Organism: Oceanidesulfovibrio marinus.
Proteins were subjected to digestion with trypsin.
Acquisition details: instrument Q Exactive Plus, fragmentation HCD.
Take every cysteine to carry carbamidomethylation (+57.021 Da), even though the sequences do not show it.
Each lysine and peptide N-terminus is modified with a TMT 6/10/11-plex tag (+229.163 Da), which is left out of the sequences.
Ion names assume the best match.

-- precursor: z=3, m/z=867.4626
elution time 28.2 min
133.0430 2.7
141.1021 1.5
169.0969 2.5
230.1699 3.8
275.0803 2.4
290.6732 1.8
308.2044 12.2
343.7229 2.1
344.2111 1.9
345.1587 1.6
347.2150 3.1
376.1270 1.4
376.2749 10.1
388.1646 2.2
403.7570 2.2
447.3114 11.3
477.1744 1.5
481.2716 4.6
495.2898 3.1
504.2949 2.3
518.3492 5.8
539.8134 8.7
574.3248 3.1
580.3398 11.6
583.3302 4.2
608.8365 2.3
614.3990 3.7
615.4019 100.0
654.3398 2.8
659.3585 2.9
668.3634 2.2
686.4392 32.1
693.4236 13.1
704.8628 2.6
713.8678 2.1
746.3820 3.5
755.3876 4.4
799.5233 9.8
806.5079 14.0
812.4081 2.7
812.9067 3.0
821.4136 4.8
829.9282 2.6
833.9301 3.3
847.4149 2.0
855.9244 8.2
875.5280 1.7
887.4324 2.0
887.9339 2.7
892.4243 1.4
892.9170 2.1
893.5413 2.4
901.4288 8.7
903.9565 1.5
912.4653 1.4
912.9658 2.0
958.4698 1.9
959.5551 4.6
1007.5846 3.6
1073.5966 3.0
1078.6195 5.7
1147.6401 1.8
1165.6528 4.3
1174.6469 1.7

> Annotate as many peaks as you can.
133.0430 is C(cam) immonium, 141.1021 is internal AP-CO, 169.0969 is internal AP, 230.1699 is tag ion, 275.0803 is internal NC, 290.6732 is b3++, 308.2044 is y4++, 343.7229 is y5++, 344.2111 is b1, 345.1587 is internal CLA, 347.2150 is b4++, 376.1270 is internal TNC, 376.2749 is y1, 388.1646 is internal NCL, 403.7570 is b5++, 447.3114 is y2, 477.1744 is internal CTTN, 481.2716 is b2, 495.2898 is b7-H2O++, 504.2949 is b7++, 518.3492 is y3, 539.8134 is b8++, 574.3248 is b9-H2O++, 580.3398 is b3, 583.3302 is b9++, 615.4019 is y4, 654.3398 is b10-H2O++, 686.4392 is y5, 693.4236 is b4, 704.8628 is b11-H2O++, 713.8678 is b11++, 755.3876 is b12-H2O++, 799.5233 is y6, 806.5079 is b5, 812.4081 is b13-H2O++, 812.9067 is b13-NH3++, 821.4136 is b13++, 875.5280 is b6-H2O, 892.4243 is b14-H2O++, 892.9170 is b14-NH3++, 893.5413 is b6, 901.4288 is b14++, 959.5551 is y7, 1007.5846 is b7, 1073.5966 is y8, 1078.6195 is b8, 1147.6401 is b9-H2O, 1165.6528 is b9, 1174.6469 is y9

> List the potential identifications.
NHVIISNASCTTNCLAPAAK [0.99]

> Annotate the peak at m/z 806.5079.
The peak at m/z 806.5079 is b5: the first 5 residues (NHVII), charge 1+.

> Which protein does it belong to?
Glyceraldehyde-3-phosphate dehydrogenase (gap, A0A6P1ZJK8), residues 146 to 165.

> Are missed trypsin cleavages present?
There are none.

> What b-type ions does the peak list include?
b1, b2, b3, b4, b5, b6, b7, b8, b9, b11, b13 and b14.